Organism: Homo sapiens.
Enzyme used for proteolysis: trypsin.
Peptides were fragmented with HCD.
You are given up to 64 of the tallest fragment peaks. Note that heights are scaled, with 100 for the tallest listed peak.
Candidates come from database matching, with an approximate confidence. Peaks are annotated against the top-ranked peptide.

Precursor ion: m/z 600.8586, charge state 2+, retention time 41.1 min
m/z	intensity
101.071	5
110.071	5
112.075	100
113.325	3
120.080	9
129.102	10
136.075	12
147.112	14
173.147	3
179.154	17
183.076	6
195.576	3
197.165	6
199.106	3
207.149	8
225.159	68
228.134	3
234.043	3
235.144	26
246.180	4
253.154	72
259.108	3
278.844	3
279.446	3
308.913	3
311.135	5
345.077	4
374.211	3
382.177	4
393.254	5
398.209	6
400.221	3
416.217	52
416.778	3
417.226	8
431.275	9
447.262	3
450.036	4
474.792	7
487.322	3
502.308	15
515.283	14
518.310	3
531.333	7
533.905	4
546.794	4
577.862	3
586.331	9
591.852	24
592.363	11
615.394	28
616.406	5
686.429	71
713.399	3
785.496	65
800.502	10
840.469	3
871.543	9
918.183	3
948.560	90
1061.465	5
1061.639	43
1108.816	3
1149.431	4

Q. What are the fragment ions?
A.
- 147.11: y1
- 431.28: y3
- 502.31: y4
- 615.39: y5
- 686.43: y6
- 785.50: y7
- 393.25: y7++
- 948.56: y8
- 474.79: y8++
- 1061.64: y9
- 531.33: y9++
- 253.15: b2
- 416.22: b3
- 515.28: b4
- 586.33: b5
- 129.10: y1-H2O
- 235.14: b2-H2O
- 398.21: b3-H2O
- 112.08: a1
- 225.16: a2
- 591.85: prec-H2O++
- 447.26: LYVA internal
- 101.07: imm. Q
- 136.08: imm. Y

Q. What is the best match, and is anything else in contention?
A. [Acetyl]-PLYVALAQRK
Chance of being right: 0.99

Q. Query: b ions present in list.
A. b2, b3, b4 and b5.

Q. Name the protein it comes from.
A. Polyadenylate-binding protein 1 (PABPC1, P11940), residues 362 to 371 (other genes whose proteins hold it: 3).

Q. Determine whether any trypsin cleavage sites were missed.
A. Count: 1. Location: after R9.

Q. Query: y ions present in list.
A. y1, y3, y4, y5, y6, y7, y8 and y9.